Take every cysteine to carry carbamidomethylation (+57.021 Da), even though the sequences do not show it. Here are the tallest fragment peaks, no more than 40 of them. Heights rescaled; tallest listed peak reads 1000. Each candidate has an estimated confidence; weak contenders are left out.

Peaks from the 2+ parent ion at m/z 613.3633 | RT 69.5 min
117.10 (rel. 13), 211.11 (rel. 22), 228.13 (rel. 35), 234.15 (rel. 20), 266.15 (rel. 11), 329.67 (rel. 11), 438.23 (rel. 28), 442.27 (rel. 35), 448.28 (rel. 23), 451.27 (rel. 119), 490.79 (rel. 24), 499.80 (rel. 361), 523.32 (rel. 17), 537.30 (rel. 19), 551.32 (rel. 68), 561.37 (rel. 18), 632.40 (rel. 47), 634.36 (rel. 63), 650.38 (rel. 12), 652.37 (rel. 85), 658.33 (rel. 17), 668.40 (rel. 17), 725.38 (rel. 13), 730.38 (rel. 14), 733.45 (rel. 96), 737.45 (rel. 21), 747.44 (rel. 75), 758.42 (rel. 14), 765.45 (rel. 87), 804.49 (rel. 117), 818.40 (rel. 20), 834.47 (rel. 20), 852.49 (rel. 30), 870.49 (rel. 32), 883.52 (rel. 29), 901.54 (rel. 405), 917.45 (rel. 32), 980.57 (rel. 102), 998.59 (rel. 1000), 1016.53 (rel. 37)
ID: VQPPATALTLSK
Match confidence: 99%
Other candidates: -
Chemical formula: C55H96N14O17 | Calculated mass: 1224.7078 Da | Precursor mass error: +3.5 ppm | Cleavages seen: 8 of 11 | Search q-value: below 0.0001
Interpreted peaks: 211.11 b2-NH3+, 228.13 b2+, 234.15 y2+, 266.15 int PPA, 438.23 int PPATA, 442.27 y9-H2O++, 448.28 y4+, 451.27 y9++, 490.79 y10-H2O++, 499.80 y10++, 551.32 int PPATAL, 561.37 y5+, 632.40 y6+, 733.45 y7+, 804.49 y8+, 883.52 y9-H2O+, 901.54 y9+, 980.57 y10-H2O+, 998.59 y10+

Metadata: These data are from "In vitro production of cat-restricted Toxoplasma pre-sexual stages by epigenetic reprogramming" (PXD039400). Species in the dataset: Homo sapiens and Toxoplasma gondii RH. Conditions of this sample: strain: RH AP2XII-1 mAID / AP2XI-2 mAID; material: infected human foreskin fibroblast cells; genotype: AP2XII-1 and AP2XI-2 conditional double knockdown (auxin-inducible degron); treatment: indole-3-acetic acid (AP2 depletion); time: 48 h; medium: DMEM with 10% fetal bovine serum. The proteins underwent trypsin digestion. MS instrument: Q Exactive HF.